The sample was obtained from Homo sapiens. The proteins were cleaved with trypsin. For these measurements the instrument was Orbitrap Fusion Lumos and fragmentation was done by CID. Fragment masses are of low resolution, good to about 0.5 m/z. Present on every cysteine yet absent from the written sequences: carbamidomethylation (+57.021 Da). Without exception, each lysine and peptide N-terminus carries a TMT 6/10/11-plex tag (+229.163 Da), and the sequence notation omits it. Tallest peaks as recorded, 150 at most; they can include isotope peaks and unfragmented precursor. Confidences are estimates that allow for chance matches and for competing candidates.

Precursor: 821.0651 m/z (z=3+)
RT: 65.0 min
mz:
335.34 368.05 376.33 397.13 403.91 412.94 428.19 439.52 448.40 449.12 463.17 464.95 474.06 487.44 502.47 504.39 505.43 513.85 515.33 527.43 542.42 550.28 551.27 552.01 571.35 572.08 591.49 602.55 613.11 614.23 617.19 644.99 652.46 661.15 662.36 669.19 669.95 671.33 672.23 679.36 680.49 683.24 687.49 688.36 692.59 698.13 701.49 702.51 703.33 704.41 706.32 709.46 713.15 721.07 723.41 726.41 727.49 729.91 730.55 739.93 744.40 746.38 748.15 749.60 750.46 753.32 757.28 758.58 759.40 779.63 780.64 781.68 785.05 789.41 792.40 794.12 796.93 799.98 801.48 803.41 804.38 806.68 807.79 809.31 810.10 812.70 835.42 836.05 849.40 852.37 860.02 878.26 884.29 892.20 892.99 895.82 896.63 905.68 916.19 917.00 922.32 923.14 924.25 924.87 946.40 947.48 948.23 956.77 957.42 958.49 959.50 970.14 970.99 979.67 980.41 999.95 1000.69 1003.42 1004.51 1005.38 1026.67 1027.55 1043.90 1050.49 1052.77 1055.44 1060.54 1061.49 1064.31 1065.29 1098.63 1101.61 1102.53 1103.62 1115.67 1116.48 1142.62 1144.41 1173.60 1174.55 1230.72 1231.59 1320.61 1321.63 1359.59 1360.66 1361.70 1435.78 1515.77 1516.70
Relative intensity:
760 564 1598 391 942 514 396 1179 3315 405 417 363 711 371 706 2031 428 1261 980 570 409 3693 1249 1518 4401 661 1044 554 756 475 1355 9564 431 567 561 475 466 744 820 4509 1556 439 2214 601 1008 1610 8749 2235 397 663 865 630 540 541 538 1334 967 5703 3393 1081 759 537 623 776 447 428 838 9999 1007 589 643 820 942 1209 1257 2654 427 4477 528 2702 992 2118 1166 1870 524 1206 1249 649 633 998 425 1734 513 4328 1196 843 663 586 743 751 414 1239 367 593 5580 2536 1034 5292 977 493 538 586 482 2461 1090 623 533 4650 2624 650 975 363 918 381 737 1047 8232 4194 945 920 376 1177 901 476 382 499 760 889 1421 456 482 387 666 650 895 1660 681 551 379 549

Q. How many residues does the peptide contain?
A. Length: 21 residues.

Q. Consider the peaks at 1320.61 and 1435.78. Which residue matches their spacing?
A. Subtraction gives 115.17, which matches the residue mass of aspartate (D) (115.03).

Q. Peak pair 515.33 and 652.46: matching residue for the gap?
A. The match is histidine (H): gap 137.13, residue mass 137.06.

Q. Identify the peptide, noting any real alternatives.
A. {"TAIHTAAMDM[Oxidation]LGGPGIESQCR": "99%"}

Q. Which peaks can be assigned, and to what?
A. 448.40 is b7^2, 463.17 is y3, 487.44 is a3, 513.85 is b8^2, 515.33 is b3, 550.28 is y4, 551.27 is y4 isotope, 571.35 is b9^2, 644.99 is b10^2, 652.46 is b4, 679.36 is y5, 680.49 is y5 isotope, 692.59 is b11-18^2, 701.49 is b11^2, 729.91 is b12^2, 758.58 is b13^2, 792.40 is y6, 835.42 is b15^2, 849.40 is y7, 892.20 is b16^2, 946.40 is y8, 947.48 is y8 isotope, 956.77 is b17^2, 1003.42 is y9, 1004.51 is y9 isotope, 1026.67 is b8, 1027.55 is b8 isotope, 1060.54 is y10, 1061.49 is y10 isotope, 1064.31 is b19^2, 1144.41 is b20^2, 1173.60 is y11, 1174.55 is y11 isotope, 1320.61 is y12, 1321.63 is y12 isotope, 1435.78 is y13, 1515.77 is b13